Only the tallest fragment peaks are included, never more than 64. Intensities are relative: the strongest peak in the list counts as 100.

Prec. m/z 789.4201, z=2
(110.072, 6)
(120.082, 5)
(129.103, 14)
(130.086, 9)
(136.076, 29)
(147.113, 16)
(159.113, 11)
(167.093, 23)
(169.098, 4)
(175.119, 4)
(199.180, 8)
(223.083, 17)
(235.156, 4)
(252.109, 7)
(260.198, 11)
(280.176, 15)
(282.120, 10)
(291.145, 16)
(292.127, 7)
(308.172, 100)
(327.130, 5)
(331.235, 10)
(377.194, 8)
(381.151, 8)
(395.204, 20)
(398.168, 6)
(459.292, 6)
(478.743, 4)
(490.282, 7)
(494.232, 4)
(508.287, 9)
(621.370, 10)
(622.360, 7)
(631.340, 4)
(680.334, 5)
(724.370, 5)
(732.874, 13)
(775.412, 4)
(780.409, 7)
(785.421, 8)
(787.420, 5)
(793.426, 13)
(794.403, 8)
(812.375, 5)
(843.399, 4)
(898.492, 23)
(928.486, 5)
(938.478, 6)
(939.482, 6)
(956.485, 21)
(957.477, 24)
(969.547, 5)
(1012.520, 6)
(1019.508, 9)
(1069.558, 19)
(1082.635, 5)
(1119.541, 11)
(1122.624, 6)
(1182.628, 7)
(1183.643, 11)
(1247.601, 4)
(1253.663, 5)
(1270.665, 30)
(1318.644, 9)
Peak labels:
- 147.113: y1
- 260.198: y2
- 331.235: y3
- 459.292: y4
- 622.360: y5
- 785.421: y6
- 957.477: y8
- 1183.643: y10
- 1270.665: y11
- 732.874: y12(2+)
- 308.172: b2
- 395.204: b3
- 508.287: b4
- 621.370: b5
- 793.426: b7
- 956.485: b8
- 478.743: b8(2+)
- 1119.541: b9
- 1247.601: b10
- 1318.644: b11
- 129.103: y1-H2O
- 130.086: y1-NH3
- 724.370: y12-NH3(2+)
- 377.194: b3-H2O
- 490.282: b4-H2O
- 775.412: b7-H2O
- 938.478: b8-H2O
- 280.176: a2
- 928.486: a8
- 780.409: parent-H2O(2+)
- 282.120: internal H[Carbamidomethyl]S
- 292.127: internal YQ
- 110.072: imm(H)
- 136.076: imm(Y)
- 939.482: b8-H2O isotope
Assignment: LH[Carbamidomethyl]SLLGDYYQAIK
P(correct): 0.75
Next best: none close
Precursor neutral mass: 1576.826 Da

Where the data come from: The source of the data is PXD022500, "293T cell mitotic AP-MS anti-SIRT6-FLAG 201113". The analysed material came from Homo sapiens. Conditions of this sample: strain: HEK293T; material: cells; treatment: paclitaxel (mitotic arrest); time: mitosis; medium: DMEM with 10% fetal bovine serum; extract: anti-FLAG immunoprecipitation, in-gel digest. Proteolytic enzyme: trypsin. Setup: Q Exactive HF, HCD.